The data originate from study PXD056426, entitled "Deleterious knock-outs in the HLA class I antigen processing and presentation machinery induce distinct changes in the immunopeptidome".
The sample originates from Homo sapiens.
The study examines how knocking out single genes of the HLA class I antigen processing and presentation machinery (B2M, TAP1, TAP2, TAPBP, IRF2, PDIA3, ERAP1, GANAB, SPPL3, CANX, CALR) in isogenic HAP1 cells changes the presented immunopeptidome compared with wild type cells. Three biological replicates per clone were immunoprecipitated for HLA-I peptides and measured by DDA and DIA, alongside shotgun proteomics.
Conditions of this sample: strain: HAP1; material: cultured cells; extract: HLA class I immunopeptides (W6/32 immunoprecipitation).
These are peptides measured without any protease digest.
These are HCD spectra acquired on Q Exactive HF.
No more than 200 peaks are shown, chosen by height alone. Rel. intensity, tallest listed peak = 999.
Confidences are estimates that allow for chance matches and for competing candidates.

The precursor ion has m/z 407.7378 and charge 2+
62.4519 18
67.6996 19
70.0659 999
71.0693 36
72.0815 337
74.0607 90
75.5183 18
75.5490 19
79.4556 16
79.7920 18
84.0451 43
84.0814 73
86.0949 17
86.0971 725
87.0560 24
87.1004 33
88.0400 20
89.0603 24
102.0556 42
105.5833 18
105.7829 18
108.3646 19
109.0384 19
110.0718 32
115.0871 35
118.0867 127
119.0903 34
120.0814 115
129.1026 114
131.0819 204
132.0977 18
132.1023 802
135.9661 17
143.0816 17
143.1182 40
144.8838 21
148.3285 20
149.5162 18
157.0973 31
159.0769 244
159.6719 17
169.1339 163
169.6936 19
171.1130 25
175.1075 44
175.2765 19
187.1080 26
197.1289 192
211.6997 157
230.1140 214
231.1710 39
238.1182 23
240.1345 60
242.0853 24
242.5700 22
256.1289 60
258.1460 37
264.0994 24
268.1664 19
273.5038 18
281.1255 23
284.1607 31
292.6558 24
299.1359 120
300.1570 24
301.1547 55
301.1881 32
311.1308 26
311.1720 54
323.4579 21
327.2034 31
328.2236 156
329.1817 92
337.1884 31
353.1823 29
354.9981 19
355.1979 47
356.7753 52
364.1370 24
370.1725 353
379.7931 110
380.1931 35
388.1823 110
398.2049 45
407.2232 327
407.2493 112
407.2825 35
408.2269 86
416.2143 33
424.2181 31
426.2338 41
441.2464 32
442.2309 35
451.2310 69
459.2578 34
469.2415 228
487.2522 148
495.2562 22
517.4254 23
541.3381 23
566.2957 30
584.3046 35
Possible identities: {"SAAVSAPVL": "99%"}
Molecular formula: C36H63N9O12
Share of listed intensity explained: 61%
Cleavages seen: 7 of 8
Source protein: KiSS-1 receptor (KISS1R, Q969F8)
Observed mass: 813.461 Da
Interpreted peaks:
132.10 → y1
231.17 → y2
328.22 → y3
159.08 → b2
230.11 → b3
329.18 → b4
416.21 → b5
487.25 → b6
584.30 → b7
311.17 → b4-18
398.20 → b5-18
469.24 → b6-18
566.30 → b7-18
131.08 → a2
301.19 → a4
459.26 → a6
115.09 → internal AA-28
143.08 → internal AA
143.12 → internal AV-28
169.13 → internal PV-28
171.11 → internal AV
187.11 → internal VS
197.13 → internal PV
238.12 → internal SAP-18
240.13 → internal AVS-18
256.13 → internal SAP
258.15 → internal AVS
268.17 → internal APV
355.20 → internal VSAP
70.07 → imm(P)
72.08 → imm(V)
86.10 → imm(L/I)
71.07 → imm(P) isotope
87.10 → imm(L/I) isotope